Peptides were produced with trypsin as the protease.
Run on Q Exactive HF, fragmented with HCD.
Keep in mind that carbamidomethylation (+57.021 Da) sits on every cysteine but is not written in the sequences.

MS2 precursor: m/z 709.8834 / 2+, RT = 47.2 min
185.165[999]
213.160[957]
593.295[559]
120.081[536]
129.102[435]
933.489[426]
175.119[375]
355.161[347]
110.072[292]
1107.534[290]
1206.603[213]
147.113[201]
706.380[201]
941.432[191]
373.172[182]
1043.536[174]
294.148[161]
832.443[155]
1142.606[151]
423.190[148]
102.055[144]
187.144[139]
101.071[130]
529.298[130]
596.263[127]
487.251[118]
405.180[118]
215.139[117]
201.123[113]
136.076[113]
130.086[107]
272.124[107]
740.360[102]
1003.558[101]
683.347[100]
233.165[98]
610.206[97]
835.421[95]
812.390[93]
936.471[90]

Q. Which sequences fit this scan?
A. LVVGNTEIGIEM(ox)K
ID confidence: 99%

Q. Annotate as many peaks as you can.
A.
imm. E 102.055
y1-18 129.102
y1-17 130.086
y1 147.113
a2 185.165
b2 213.160
y2 294.148
y3-18 405.180
y3 423.190
y5-64 529.298
y5 593.295
y6 706.380
y7 835.421
y8 936.471
y10-64 1043.536
y10 1107.534
y11-64 1142.606
y11 1206.603